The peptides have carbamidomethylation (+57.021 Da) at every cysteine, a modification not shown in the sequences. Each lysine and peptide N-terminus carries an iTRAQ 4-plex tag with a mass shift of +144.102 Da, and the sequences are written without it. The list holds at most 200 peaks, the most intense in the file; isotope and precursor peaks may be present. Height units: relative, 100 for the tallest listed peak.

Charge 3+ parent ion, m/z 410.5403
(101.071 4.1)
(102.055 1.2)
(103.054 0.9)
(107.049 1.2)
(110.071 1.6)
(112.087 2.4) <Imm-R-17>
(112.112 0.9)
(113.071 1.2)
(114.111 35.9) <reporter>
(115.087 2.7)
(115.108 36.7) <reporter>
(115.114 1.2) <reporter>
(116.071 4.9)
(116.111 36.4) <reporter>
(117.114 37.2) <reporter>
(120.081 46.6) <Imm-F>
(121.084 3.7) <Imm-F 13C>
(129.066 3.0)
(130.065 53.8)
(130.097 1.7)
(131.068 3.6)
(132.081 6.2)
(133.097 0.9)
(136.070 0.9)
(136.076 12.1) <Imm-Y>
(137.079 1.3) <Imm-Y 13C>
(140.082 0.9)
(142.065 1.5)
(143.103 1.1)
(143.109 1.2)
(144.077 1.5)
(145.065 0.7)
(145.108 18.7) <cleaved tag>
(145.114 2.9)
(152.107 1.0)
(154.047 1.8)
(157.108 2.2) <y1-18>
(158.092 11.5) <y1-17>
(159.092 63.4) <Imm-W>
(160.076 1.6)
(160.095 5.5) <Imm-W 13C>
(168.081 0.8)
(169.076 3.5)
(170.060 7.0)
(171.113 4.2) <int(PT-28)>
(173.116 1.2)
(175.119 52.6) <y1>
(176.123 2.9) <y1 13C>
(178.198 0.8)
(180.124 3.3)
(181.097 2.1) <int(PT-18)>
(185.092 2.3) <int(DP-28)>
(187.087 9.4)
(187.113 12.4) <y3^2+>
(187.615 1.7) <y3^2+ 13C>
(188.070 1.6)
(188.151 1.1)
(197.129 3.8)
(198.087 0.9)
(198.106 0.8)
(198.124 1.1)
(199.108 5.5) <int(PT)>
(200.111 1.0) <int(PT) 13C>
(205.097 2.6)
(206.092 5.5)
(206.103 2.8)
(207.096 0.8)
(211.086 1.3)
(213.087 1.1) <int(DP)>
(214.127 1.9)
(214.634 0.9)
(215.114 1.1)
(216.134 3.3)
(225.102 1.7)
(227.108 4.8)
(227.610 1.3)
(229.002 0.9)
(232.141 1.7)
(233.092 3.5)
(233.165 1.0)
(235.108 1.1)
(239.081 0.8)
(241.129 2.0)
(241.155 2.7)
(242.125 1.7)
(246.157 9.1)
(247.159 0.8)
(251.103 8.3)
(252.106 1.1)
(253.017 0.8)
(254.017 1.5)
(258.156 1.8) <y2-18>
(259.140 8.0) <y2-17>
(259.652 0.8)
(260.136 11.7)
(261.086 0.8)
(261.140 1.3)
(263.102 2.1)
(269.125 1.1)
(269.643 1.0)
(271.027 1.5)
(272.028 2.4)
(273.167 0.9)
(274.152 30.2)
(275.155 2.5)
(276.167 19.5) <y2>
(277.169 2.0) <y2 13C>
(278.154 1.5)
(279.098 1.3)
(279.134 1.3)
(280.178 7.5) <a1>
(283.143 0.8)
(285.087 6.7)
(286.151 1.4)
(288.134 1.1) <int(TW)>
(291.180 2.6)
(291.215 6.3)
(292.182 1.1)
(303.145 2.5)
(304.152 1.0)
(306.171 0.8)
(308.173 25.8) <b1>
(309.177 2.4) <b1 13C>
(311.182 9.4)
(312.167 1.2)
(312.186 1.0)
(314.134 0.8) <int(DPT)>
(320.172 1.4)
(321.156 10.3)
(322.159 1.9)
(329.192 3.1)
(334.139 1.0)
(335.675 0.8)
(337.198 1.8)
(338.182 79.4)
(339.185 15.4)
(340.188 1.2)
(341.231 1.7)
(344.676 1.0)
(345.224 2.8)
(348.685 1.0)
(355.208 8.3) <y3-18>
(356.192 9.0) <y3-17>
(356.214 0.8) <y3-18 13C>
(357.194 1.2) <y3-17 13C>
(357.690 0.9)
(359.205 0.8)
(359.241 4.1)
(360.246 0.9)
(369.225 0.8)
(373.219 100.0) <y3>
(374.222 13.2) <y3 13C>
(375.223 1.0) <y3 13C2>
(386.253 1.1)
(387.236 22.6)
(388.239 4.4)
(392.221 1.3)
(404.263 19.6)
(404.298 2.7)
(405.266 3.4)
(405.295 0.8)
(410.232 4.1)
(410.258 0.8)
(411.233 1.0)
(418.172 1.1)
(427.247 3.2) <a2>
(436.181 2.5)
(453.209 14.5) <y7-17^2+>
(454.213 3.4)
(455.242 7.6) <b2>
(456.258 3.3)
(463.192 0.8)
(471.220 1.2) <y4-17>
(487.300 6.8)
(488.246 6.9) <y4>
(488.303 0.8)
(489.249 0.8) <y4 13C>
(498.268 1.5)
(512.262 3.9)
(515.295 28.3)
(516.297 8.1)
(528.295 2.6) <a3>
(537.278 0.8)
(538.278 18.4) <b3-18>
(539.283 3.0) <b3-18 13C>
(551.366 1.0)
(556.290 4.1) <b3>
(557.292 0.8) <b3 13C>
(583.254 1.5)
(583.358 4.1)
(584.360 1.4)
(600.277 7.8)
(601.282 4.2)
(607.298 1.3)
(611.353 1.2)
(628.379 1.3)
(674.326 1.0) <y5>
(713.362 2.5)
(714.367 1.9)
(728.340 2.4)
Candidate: YFTWDPTR
ID confidence: secure
PTMs: only the fixed ones
Elemental formula: C56[13C]3H80N13[15N]O15
Share of listed intensity explained: 53%
Cleavages seen: 7 of 7
Taxon: Mus musculus

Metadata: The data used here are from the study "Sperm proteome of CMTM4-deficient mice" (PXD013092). Sample origin: Mus musculus. Recorded for this sample: material: sperm; itraq mix: Cmtm4 knockout and wild type. The digesting enzyme was trypsin. MS used: Q Exactive.